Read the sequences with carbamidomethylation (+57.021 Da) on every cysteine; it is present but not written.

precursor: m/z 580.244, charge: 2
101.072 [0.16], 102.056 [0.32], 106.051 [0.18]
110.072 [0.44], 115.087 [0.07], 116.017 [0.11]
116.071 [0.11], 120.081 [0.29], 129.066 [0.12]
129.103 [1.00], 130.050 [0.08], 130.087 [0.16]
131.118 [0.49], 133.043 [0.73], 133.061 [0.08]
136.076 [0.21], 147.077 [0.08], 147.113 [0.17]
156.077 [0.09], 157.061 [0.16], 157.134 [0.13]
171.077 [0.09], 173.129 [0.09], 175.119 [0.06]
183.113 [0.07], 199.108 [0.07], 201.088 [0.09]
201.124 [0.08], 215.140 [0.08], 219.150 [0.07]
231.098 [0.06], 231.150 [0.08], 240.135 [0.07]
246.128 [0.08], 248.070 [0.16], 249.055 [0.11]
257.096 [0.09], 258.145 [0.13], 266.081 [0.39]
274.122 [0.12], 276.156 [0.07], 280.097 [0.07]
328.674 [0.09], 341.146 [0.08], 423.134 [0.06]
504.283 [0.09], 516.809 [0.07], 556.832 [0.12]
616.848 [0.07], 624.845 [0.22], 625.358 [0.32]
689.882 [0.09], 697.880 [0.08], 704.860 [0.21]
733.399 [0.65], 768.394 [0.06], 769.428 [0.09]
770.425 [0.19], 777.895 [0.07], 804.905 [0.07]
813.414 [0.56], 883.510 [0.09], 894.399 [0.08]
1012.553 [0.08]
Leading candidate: KIFDCTECS
P(correct): 90%
Modified residues: only the fixed ones; Intensity explained: 21%; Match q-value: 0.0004; Neutral mass: 1158.473 Da
Assigned peaks: 106.051: y_1; 266.081: y_2; 504.283: b_4; 894.399: b_7; 248.070: y_2-H2O; 102.056: immonium E; 120.081: immonium F; 133.043: immonium C(cam)

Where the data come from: Sample from Macrostomum lignano. Conditions of this sample: strain: DV1; material: tail tissue; extract: deglycosylated. The peptides come from proteins digested with Lys-N. Instrument: Q Exactive; fragmentation: HCD.